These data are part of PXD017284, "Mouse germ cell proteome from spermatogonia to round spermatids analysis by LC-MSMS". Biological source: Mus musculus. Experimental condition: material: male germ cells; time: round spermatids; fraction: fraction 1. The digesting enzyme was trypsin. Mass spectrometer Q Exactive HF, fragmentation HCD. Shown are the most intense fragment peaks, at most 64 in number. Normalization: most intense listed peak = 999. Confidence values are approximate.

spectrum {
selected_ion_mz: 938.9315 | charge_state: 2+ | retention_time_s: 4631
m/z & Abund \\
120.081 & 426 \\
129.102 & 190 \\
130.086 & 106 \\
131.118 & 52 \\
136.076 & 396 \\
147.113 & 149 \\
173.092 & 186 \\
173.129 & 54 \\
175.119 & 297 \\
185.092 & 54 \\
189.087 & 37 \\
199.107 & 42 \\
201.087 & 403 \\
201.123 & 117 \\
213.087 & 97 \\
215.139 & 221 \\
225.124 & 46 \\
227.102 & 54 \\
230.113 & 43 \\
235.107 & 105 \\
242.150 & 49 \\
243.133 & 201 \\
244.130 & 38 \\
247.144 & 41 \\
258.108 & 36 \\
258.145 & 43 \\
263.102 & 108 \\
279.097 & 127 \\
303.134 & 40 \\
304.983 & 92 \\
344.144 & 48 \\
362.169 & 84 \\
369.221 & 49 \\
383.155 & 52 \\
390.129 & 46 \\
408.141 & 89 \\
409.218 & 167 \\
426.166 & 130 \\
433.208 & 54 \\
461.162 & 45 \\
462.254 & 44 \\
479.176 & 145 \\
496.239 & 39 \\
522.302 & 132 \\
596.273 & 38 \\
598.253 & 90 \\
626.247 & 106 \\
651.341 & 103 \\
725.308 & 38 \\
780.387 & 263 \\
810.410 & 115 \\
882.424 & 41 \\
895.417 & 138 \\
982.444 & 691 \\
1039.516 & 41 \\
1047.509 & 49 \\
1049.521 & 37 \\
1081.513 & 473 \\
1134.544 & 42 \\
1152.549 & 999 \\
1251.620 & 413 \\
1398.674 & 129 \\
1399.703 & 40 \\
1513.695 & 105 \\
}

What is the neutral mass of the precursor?
The calculation (m/z − 1.00728) × 2 returns 1875.848 Da.

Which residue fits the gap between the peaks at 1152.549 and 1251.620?
The step is 99.071; valine (V) has residue mass 99.068 and matches it.

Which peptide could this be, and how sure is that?
AEYDFVAVSDEEISFR
Confidence: 99%
Also possible: none in contention

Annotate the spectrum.
imm. F at 120.081; imm. Y at 136.076; a2 at 173.092; internal-IS-CO at 173.129; y1 at 175.119; b2 at 201.087; internal-IS at 201.123; internal-EI-CO at 215.139; internal-EI-H2O at 225.124; internal-SF at 235.107; internal-EI at 243.133; internal-FV at 247.144; internal-AVS at 258.145; internal-DF at 263.102; internal-YD at 279.097; internal-DFV at 362.169; internal-EYD-H2O at 390.129; internal-EYD at 408.141; y3 at 409.218; internal-YDF at 426.166; internal-DFVA at 433.208; b4-H2O at 461.162; b4 at 479.176; y4 at 522.302; a5 at 598.253; b5 at 626.247; y5 at 651.341; b6 at 725.308; y6 at 780.387; b8 at 895.417; b9 at 982.444; y9 at 1081.513; y10-H2O at 1134.544; y10 at 1152.549; y11 at 1251.620; y12 at 1398.674

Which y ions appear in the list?
y1, y3, y4, y5, y6, y9, y10, y11 and y12.

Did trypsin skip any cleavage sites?
No missed sites.